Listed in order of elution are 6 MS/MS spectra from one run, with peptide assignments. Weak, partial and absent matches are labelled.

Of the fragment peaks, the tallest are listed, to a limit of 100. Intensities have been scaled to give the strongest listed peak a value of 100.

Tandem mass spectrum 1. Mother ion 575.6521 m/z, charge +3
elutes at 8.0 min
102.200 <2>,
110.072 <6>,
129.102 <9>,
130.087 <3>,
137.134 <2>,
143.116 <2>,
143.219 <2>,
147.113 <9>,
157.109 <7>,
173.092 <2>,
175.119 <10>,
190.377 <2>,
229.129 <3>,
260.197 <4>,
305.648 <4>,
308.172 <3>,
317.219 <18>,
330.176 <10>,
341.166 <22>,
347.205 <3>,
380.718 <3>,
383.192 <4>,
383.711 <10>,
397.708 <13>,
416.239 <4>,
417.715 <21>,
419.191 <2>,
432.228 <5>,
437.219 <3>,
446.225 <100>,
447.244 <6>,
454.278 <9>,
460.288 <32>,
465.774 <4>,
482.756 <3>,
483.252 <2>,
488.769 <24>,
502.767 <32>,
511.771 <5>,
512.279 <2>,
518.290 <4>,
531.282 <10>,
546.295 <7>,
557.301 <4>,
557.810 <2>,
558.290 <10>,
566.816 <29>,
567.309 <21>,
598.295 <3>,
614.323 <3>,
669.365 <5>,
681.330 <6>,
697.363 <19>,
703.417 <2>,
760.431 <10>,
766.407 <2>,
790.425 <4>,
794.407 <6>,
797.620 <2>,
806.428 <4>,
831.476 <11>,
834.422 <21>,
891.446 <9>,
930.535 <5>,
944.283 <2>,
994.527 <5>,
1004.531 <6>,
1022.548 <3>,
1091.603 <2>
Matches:
  RMGHAGAIVAGGKGTAAAK picked at isotope +1 (prob. 99%)
Modifications: none | Protein's organism: Akkermansia muciniphila
Annotated peaks:
mz,ion
110.072,H immonium
129.102,y1-H2O+
130.087,y1-NH3+
147.113,y1+
173.092,b3++
305.648,b6++
341.166,b7++
380.718,y9++
397.708,b8++
416.239,y10++
447.244,b9++
465.774,y11++
482.756,b10++
502.767,b11-NH3++
518.290,y6+
681.330,b7+
703.417,y8+
760.431,y9+
794.407,b8+
831.476,y10+
930.535,y11+

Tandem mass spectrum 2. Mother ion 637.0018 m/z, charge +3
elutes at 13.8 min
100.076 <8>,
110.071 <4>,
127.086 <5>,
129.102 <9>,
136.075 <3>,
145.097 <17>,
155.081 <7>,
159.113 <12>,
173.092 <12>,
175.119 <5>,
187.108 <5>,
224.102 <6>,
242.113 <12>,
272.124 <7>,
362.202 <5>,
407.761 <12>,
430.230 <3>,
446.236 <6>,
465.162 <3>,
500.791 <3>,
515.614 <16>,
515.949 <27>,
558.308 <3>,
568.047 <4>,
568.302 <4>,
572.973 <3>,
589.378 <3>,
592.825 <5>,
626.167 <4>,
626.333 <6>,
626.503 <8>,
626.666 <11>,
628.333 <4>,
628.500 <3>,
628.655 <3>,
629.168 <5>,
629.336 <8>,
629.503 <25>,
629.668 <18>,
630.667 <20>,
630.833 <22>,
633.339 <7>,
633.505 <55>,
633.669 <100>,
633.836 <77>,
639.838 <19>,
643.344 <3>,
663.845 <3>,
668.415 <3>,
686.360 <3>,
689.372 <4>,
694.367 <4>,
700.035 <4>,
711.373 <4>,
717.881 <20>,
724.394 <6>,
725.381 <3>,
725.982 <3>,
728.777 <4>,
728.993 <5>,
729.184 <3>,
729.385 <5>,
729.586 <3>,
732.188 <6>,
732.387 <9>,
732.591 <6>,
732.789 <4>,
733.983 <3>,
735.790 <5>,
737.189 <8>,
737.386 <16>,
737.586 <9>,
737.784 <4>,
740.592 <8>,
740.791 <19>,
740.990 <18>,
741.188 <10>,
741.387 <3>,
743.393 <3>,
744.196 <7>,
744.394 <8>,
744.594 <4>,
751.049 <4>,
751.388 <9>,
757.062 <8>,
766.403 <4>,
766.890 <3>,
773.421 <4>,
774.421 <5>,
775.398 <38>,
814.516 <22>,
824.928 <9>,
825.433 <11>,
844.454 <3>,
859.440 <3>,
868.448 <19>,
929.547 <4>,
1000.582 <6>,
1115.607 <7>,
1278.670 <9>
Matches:
  ATSVDGVYDADPKKVSGAK picked at isotope +1 (prob. 90%)
Modifications: none | Protein's organism: Akkermansia muciniphila
Annotated peaks:
mz,ion
129.102,y1-H2O+
136.075,Y immonium
145.097,a2+
155.081,b2-H2O+
173.092,b2+
242.113,b3-H2O+
272.124,VDG internal
362.202,y4+
407.761,y8++
465.162,YDAD internal
500.791,y10++
558.308,y11++
630.833,y12-H2O++
639.838,y12++
689.372,y13++
717.881,y14++
766.890,y15-NH3++
775.398,y15++
814.516,y8+
824.928,y16++
825.433,y16++ 13C
859.440,y17-H2O++
868.448,y17++
929.547,y9+
1000.582,y10+
1115.607,y11+
1278.670,y12+

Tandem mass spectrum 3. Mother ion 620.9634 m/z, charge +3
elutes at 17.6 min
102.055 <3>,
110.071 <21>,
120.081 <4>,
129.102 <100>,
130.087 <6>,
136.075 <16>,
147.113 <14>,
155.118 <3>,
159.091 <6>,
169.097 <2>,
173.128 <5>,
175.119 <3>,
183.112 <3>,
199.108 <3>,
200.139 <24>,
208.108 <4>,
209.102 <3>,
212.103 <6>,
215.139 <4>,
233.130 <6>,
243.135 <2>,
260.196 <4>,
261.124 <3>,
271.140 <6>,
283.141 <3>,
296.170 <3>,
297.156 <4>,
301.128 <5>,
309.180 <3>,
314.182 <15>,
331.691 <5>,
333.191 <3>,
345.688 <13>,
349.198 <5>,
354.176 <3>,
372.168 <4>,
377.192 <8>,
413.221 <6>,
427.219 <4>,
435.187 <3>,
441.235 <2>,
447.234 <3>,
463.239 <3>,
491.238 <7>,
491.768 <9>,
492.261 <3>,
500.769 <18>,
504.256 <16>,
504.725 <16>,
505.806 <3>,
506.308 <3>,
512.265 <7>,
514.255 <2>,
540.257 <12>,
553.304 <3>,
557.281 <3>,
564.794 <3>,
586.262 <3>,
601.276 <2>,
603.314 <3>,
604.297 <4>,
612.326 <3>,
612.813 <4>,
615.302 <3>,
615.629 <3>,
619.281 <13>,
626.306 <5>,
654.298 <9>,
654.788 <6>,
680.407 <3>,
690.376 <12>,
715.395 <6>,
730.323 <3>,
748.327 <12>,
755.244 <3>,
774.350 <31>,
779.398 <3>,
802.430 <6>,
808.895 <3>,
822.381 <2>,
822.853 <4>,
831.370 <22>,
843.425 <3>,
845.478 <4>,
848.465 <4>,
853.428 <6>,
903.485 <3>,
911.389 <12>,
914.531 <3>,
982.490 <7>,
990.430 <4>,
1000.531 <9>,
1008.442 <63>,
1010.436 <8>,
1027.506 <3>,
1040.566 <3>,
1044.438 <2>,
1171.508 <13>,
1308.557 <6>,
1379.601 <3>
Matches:
  AKNPAAHYPYEN(+0.98)GGGWK (prob. 99%)
Modifications: deamidation on N12 | Protein's organism: Akkermansia muciniphila
Annotated peaks:
mz,ion
102.055,E immonium
110.071,H immonium
129.102,y1-H2O+
130.087,y1-NH3+
136.075,Y immonium
147.113,y1+
159.091,W immonium
169.097,PA internal
183.112,b2-NH3+
200.139,b2+
209.102,AH internal
212.103,NP internal
233.130,b5-NH3++
261.124,YP internal
283.141,NPA internal
296.170,b3-H2O+
297.156,b3-NH3+
301.128,HY internal
314.182,b3+
333.191,y2+
345.688,b7++
354.176,NPAA internal
372.168,AHY internal
377.192,PAAH internal
427.219,b8++
447.234,y4+
504.256,y5+
504.725,y9++
540.257,PAAHY internal
553.304,b6+
557.281,b10++
586.262,y10++
619.281,y6+
654.788,y11++
690.376,b7+
730.323,y7-H2O+
748.327,y7+
774.350,y14++
822.853,y15-NH3++
831.370,y15++
853.428,b8+
911.389,y8+
990.430,y9-H2O+
1008.442,y9+
1171.508,y10+
1308.557,y11+
1379.601,y12+

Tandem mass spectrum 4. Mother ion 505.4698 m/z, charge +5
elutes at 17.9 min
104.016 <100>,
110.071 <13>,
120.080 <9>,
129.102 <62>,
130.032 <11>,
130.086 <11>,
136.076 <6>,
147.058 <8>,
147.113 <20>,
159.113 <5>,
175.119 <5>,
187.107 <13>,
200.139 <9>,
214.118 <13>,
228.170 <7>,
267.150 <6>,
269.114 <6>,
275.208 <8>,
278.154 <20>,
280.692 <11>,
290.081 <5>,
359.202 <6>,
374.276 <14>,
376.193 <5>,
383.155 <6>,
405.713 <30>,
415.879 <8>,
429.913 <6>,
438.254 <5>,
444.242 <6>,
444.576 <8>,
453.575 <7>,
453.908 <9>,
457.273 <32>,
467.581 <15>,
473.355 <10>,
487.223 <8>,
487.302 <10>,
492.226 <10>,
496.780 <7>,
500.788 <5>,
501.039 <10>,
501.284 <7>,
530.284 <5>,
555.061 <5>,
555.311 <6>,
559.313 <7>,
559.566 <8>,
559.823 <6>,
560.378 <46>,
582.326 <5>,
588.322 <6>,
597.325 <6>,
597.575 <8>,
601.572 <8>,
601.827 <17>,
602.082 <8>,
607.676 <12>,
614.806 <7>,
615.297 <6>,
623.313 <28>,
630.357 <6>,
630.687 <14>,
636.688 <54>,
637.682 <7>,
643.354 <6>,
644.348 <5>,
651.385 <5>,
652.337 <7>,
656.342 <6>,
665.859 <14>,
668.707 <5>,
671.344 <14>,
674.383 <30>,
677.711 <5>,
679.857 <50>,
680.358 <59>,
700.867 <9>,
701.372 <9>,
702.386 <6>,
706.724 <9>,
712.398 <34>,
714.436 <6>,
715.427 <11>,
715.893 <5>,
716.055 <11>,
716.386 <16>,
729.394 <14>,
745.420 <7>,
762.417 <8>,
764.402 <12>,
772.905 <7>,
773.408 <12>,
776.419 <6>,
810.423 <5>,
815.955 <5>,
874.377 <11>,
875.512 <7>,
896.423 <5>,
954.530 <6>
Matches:
  C(+71.04)DVNISLRPHGQKELGAKVEMK (prob. 40%)
Annotated peaks:
mz,ion
110.071,H immonium
129.102,y1-H2O+
130.086,y1-NH3+
147.058,a1+
147.113,y1+
278.154,y2+
290.081,b2+
438.254,y8++
607.676,y16+++
623.313,b11-H2O++
636.688,y17+++
674.383,y18+++
712.398,y19+++
745.420,y20+++
762.417,y7+
776.419,y14++
954.530,y17++

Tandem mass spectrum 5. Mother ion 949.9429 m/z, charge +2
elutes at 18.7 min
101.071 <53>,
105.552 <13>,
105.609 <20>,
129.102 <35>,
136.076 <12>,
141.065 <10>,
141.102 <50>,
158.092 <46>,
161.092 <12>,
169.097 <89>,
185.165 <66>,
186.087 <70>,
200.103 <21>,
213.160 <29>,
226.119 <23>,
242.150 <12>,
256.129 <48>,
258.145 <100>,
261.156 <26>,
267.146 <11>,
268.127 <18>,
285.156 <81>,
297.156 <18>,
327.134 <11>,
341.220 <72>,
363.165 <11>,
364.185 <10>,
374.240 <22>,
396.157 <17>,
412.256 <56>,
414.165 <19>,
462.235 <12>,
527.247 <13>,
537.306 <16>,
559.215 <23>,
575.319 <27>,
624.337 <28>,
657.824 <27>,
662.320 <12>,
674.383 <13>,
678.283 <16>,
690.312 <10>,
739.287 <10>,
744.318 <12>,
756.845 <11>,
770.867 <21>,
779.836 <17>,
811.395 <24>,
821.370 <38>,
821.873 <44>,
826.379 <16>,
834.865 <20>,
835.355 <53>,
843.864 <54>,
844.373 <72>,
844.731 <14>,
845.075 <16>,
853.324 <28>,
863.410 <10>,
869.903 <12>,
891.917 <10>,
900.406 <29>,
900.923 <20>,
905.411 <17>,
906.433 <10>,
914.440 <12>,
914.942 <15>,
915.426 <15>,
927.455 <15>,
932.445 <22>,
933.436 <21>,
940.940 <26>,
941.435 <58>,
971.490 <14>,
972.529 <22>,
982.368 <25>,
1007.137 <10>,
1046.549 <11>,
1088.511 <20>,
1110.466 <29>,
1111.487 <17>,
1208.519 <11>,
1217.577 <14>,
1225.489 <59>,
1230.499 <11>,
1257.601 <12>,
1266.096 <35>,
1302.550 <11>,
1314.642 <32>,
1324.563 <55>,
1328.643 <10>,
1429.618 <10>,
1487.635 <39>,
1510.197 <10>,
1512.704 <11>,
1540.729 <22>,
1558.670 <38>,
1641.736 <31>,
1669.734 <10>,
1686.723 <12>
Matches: unknown

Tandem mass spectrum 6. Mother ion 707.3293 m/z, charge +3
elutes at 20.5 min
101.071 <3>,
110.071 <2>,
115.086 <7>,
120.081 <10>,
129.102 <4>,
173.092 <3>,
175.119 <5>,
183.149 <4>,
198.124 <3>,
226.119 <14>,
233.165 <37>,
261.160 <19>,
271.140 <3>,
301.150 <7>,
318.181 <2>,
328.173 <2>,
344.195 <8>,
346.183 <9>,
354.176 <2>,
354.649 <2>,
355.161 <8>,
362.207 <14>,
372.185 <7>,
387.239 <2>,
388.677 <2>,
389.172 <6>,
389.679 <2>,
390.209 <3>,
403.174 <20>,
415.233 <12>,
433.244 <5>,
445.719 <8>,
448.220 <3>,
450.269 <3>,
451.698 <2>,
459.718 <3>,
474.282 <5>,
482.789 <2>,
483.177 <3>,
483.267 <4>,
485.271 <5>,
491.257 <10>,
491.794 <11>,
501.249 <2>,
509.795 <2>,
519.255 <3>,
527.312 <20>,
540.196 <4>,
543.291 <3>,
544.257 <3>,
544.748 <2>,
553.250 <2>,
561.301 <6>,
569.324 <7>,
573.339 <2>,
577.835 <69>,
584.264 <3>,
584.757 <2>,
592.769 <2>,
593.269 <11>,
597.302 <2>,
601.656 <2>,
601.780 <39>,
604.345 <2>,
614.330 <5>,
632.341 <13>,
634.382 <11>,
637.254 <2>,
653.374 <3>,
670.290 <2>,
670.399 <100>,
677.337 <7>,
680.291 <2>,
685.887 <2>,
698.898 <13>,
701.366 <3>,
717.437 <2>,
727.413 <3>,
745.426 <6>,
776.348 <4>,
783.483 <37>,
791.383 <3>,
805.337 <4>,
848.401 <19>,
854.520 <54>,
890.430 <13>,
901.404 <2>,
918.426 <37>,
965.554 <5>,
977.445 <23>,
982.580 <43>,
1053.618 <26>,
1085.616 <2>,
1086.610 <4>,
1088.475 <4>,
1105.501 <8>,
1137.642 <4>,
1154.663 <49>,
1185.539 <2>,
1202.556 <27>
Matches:
  GC(+71.04)NHGPAPIPQEGNWTQSR (prob. 70%)
Annotated peaks:
mz,ion
101.071,Q immonium
110.071,H immonium
175.119,y1+
226.119,GPA internal
354.649,b7++
355.161,PQE internal
390.209,y3+
403.174,b8++
459.718,b9++
483.177,b4+
491.257,y4+
540.196,b5+
544.257,y9-H2O++
544.748,y9-NH3++
553.250,y9++
592.769,y10-H2O++
593.269,y10-NH3++
601.780,y10++
604.345,PAPIPQ internal
637.254,b6+
677.337,y5+
791.383,y6+
805.337,b8+
848.401,y7+
890.430,a9+
901.404,b9-NH3+
918.426,b9+
977.445,y8+
1088.475,y9-NH3+
1105.501,y9+
1185.539,y10-NH3+
1202.556,y10+

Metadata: The sample was sourced from Akkermansia muciniphila ATCC BAA-835. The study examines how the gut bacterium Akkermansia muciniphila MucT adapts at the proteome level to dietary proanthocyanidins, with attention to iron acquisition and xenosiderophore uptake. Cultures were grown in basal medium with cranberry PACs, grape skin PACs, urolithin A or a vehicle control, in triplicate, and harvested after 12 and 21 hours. Digestion: trypsin. Recorded with HCD fragmentation (instrument: Orbitrap Exploris 480).